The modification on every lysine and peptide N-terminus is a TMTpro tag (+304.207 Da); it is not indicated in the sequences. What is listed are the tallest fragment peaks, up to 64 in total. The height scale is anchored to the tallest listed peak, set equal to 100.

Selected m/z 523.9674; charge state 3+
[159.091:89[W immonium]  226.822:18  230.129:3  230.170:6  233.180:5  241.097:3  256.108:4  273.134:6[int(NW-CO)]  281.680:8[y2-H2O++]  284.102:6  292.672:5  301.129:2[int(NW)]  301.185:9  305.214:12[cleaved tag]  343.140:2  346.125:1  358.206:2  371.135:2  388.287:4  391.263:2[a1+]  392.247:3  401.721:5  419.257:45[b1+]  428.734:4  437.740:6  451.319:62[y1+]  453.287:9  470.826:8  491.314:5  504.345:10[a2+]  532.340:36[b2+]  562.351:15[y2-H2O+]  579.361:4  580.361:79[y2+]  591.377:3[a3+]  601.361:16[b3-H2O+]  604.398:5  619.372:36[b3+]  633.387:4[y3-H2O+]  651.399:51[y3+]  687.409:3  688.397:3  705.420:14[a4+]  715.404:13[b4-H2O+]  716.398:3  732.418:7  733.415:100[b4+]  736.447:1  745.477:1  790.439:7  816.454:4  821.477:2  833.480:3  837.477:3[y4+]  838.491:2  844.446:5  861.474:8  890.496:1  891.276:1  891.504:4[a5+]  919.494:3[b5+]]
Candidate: NLSNWAEK
Estimated confidence: 99%
Other candidates: none close
Modifications: only the fixed ones
Elemental formula: C58[13C]14H114N14[15N]4O20
Calculated mass: 1568.8808 Da
Precursor mass error: -0.3 ppm
Bond coverage: 7 of 7
Protein: Enhancing lycopene biosynthesis protein 2 (elb, Q6MQ93)
Position in protein: 99-106
Species: Bdellovibrio bacteriovorus
Order not shown by the fragments: none

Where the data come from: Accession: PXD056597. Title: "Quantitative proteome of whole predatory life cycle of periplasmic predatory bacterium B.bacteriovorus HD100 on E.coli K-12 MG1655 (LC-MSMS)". The sample is from Bdellovibrio bacteriovorus HD100. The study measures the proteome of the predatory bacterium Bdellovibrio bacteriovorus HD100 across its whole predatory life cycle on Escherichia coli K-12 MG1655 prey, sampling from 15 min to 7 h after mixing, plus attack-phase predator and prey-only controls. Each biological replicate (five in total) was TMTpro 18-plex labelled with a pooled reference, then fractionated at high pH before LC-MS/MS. Protease: trypsin. Recorded on Orbitrap Fusion Lumos.